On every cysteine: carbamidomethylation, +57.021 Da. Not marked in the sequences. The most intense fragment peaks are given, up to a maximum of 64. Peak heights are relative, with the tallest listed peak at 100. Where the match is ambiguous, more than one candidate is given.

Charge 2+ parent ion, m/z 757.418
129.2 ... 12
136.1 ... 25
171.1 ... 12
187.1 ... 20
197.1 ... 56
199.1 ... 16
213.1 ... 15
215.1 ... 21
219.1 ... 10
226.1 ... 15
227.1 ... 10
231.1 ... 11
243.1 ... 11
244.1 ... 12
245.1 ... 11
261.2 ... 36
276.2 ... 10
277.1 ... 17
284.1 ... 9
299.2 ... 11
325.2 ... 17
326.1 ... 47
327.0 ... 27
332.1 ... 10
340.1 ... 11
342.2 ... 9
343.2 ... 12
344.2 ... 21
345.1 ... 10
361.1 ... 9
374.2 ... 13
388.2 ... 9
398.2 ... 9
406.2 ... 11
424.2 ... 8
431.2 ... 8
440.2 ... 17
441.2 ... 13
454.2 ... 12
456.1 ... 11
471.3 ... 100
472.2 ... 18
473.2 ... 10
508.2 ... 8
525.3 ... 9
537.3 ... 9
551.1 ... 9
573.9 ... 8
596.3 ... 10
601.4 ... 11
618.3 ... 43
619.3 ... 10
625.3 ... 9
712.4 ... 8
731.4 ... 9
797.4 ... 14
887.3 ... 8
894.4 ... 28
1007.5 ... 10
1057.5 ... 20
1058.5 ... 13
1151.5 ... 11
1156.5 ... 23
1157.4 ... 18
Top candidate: LTEIYYIFPLNK (almost certain, 99%)
Molecular formula: C75H112N14O19; Theoretical neutral mass: 1512.8228 Da; Intensity explained: 49%; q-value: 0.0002; Species: Trichodesmium erythraeum; Measured neutral mass: 1512.821 Da
Annotation:
129.2 ... 12 ?
136.1 ... 25 imm Y
171.1 ... 12 ?
187.1 ... 20 a2
197.1 ... 56 b2-H2O
199.1 ... 16 ?
213.1 ... 15 ?
215.1 ... 21 b2
219.1 ... 10 ?
226.1 ... 15 ?
227.1 ... 10 ?
231.1 ... 11 ?
243.1 ... 11 y2-H2O
244.1 ... 12 y2-NH3
245.1 ... 11 ?
261.2 ... 36 y2
276.2 ... 10 ?
277.1 ... 17 ?
284.1 ... 9 ?
299.2 ... 11 ?
325.2 ... 17 ?
326.1 ... 47 b3-H2O
327.0 ... 27 ?
332.1 ... 10 ?
340.1 ... 11 ?
342.2 ... 9 ?
343.2 ... 12 ?
344.2 ... 21 b3
345.1 ... 10 ?
361.1 ... 9 ?
374.2 ... 13 y3
388.2 ... 9 ?
398.2 ... 9 ?
406.2 ... 11 ?
424.2 ... 8 ?
431.2 ... 8 ?
440.2 ... 17 ?
441.2 ... 13 ?
454.2 ... 12 y4-NH3
456.1 ... 11 ?
471.3 ... 100 y4
472.2 ... 18 y4+i
473.2 ... 10 ?
508.2 ... 8 ?
525.3 ... 9 ?
537.3 ... 9 ?
551.1 ... 9 ?
573.9 ... 8 ?
596.3 ... 10 ?
601.4 ... 11 ?
618.3 ... 43 y5
619.3 ... 10 y5+i
625.3 ... 9 ?
712.4 ... 8 ?
731.4 ... 9 y6
797.4 ... 14 ?
887.3 ... 8 ?
894.4 ... 28 y7
1007.5 ... 10 ?
1057.5 ... 20 y8
1058.5 ... 13 y8+i
1151.5 ... 11 ?
1156.5 ... 23 ?
1157.4 ... 18 ?

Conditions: The sample was taken from Trichodesmium erythraeum IMS101. The sample: strain: IMS101. Protein cleavage by trypsin. These spectra were measured on Orbitrap Fusion. Fragments were measured at unit resolution, so match them within 0.5 m/z.